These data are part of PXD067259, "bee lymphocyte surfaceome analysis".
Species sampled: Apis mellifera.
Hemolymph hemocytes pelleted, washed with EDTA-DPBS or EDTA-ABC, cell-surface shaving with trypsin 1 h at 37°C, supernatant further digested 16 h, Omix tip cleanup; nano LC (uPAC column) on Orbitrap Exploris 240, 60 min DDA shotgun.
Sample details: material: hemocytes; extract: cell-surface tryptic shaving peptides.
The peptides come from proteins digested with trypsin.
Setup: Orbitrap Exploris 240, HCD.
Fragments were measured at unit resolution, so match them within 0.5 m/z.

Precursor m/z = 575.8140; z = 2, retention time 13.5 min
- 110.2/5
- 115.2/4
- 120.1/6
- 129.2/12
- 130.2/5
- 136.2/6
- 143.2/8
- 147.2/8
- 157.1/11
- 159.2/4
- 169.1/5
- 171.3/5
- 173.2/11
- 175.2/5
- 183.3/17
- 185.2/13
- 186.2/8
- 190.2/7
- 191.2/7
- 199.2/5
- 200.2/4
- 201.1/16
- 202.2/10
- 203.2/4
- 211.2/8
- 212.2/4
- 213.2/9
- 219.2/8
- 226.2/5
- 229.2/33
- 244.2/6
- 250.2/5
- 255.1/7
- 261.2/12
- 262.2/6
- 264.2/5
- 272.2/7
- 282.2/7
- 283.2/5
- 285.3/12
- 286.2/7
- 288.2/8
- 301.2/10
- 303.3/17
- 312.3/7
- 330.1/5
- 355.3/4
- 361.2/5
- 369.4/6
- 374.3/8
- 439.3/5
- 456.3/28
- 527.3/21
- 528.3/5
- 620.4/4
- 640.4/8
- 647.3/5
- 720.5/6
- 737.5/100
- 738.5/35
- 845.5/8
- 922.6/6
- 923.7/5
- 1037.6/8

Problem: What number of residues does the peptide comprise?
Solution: 11 residues long.

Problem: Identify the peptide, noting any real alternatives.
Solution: {"IDGQPLAPSPR": "99%"}

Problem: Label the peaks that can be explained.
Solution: y1-18 at 157.1, y1 at 175.2, a2 at 201.1, b2-18 at 211.2, b2 at 229.2, y5^2 at 264.2, y2 at 272.2, b3 at 286.2, y7^2 at 369.4, y4-17 at 439.3, y4 at 456.3, y5 at 527.3, y5 iso1 at 528.3, y6 at 640.4, y7-17 at 720.5, y7 at 737.5, y7 iso1 at 738.5, y9 at 922.6, y10 at 1037.6

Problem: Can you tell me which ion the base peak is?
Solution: That's y7 at m/z 737.5, in other words the last 7 residues (PLAPSPR), charge 1+.

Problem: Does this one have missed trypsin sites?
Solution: No missed sites.

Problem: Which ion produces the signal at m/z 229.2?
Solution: The peak at m/z 229.2 comes from b2, that is, the first 2 residues (ID), charge 1+.